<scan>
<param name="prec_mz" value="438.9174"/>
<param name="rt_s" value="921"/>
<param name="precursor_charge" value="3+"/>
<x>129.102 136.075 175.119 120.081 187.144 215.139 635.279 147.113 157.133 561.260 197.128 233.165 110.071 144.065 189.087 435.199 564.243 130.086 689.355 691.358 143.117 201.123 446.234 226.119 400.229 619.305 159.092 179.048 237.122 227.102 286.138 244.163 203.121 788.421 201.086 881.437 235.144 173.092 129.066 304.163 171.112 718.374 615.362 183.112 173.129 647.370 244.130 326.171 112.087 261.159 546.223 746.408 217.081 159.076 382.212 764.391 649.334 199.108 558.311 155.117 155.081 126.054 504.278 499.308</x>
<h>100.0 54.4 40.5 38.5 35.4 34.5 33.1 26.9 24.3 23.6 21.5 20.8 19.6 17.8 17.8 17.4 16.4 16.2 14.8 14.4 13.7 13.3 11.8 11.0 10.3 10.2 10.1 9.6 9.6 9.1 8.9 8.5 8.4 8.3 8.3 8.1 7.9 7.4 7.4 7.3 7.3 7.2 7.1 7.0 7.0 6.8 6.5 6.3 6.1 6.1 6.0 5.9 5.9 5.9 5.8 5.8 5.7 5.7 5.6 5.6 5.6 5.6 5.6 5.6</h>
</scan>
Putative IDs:
1. KDLGIVKDEAAR: 0.90
Modified residues: none | Chemical formula: C56H99N17O19 | Calculated monoisotopic mass: 1313.7303 Da | Matched intensity: 15% | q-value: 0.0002 | Observed mass: 1313.730 Da | Residues whose order the peaks leave open: K1-D2, L3-I5, E9-A11
Peak identities:
y1+	175.119
y4+	446.234
y5+	561.260
y6+	689.355
y7+	788.421
b2+	244.130
b2-H2O+	226.119
b2-NH3+	227.102
b4-NH3++	199.108
imm. R-NH3	112.087

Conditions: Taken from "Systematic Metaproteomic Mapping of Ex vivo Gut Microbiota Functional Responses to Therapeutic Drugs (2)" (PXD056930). Protein digestion was performed with trypsin. Spectra from Orbitrap Exploris 480, fragmentation method HCD.